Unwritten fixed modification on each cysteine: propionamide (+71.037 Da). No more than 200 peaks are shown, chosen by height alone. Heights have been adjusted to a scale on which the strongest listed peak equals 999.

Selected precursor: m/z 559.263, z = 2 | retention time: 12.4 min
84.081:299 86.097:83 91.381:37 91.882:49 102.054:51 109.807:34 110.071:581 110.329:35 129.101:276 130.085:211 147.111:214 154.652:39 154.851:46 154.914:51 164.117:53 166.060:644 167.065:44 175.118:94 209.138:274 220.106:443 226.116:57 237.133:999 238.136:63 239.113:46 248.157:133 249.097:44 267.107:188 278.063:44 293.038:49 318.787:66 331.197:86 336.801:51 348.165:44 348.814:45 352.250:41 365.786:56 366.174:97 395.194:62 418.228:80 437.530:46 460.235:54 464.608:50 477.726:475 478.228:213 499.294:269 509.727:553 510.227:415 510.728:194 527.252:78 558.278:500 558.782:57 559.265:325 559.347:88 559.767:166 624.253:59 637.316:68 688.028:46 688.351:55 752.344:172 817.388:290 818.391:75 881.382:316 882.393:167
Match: VHEDIEM(ox)TK
Conf.: 99%
Also possible: none
Elemental formula: C46H76N12O18S
Theoretical neutral mass: 1116.5121 Da
Protein: Excitatory amino acid transporter 2 (SLC1A2, P43004)
Protein positions: 510-518
Measured neutral mass: 1116.511 Da
Order taken from the database: I5-E6
Fragment annotation:
- 237.133: b2
- 110.071: imm. H
- 509.727: y8++
- 477.726: y8-CH4SO++
- 510.227: y8++ iso1
- 881.382: y7
- 84.081: imm. K-NH3
- 817.388: y7-CH4SO
- 129.101: y1-H2O
- 209.138: a2
- 147.111: y1
- 478.228: y8-CH4SO++ iso1
- 130.085: y1-NH3
- 510.728: y8++ iso2
- 267.107: int HE
- 752.344: y6
- 882.393: y7 iso1
- 248.157: y2
- 366.174: b3
- 331.197: y3-CH4SO
- 86.097: imm. L/I
- 818.391: y7-CH4SO iso1
- 637.316: y5
- 238.136: b2 iso1
- 395.194: y3
- 460.235: y4-CH4SO
- 102.054: imm. E
- 239.113: int HE-CO
- 249.097: int HE-H2O
- 348.165: b3-H2O

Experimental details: Taxonomy: Homo sapiens. Recorded for this sample: material: brain tissue, Brodmann area 39; extract: sarkosyl-insoluble fraction; clinical group: corticobasal degeneration. Proteolytic enzyme: trypsin. Instrument: Q Exactive HF; fragmentation: HCD.